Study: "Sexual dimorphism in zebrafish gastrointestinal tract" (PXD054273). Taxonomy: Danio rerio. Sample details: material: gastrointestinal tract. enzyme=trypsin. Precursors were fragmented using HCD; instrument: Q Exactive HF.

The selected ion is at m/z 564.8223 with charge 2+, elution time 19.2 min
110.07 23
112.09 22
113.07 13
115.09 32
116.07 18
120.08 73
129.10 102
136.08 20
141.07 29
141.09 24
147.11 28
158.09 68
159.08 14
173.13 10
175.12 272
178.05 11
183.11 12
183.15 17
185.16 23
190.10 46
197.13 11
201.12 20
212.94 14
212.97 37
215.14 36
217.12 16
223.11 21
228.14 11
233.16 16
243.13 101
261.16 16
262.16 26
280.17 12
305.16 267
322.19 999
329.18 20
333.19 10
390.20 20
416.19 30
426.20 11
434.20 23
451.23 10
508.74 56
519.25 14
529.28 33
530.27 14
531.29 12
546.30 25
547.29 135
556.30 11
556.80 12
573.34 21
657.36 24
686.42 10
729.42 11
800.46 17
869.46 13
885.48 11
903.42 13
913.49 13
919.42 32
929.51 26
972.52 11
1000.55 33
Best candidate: KAENLGEVLR
Confidence in the match: confident, 99%
Also possible: none close
Mods: none; Monoisotopic mass: 1127.6299 Da; Precursor mass error: +0.2 ppm; Explained intensity: 17%; Cleavages seen: 6 of 9; From protein: Transmembrane 9 superfamily member (tm9sf4, F1Q4U1); Residues: 76-85; Taxon: Danio rerio; Precursor neutral mass: 1127.630 Da; Peptide ends: one end was not made by the enzyme
Ion assignments:
mz,ion
112.09,imm(R-NH3)
158.09,y1-NH3
175.12,y1
183.11,b2-NH3
329.18,b3
426.20,b4-NH3
556.30,b5
573.34,y5
686.42,y6
800.46,y7
929.51,y8
1000.55,y9